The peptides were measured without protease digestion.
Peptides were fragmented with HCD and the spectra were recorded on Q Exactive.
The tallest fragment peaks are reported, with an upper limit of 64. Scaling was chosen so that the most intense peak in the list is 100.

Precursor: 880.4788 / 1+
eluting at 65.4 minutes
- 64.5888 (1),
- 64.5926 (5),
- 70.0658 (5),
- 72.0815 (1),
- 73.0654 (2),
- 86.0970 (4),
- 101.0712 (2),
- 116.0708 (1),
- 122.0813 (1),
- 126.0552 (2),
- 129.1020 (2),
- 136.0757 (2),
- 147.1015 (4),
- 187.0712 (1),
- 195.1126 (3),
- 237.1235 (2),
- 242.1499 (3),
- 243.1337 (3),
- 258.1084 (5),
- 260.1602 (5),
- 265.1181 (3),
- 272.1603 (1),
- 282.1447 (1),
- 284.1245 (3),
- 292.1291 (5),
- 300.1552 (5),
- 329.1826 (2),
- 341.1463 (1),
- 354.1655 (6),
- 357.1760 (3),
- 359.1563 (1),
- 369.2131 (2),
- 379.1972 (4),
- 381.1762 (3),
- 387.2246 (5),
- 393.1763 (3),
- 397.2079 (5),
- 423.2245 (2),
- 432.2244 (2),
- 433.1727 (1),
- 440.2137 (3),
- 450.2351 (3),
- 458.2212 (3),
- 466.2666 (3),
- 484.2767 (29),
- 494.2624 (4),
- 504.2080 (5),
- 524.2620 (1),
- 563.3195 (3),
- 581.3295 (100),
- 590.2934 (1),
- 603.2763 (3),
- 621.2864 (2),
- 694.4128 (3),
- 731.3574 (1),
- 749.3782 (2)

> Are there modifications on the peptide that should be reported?
No.

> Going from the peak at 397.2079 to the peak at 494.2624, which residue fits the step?
Here the gap is 97.0545, a match for proline (P) with its residue mass of 97.0528.

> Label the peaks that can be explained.
70.07 (imm. P), 86.10 (imm. L/I), 187.07 (b_2), 195.11 (internal PP), 272.16 (a_3), 282.14 (internal PPS), 300.16 (b_3), 369.21 (y_4-H2O), 379.20 (b_4-H2O), 387.22 (y_4), 397.21 (b_4), 423.22 (internal DLPP), 450.24 (internal PPPSA), 466.27 (y_5-H2O), 484.28 (y_5), 494.26 (b_5), 563.32 (y_6-H2O), 581.33 (y_6), 694.41 (y_7), 749.38 (b_8)

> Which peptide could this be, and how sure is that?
{"ADLPPPSAL": "99%"}

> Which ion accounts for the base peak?
m/z 581.3295 is assigned as y_6, that is, the last 6 residues (PPPSAL), charge 1+.

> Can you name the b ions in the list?
b2, b3, b4, b5 and b8.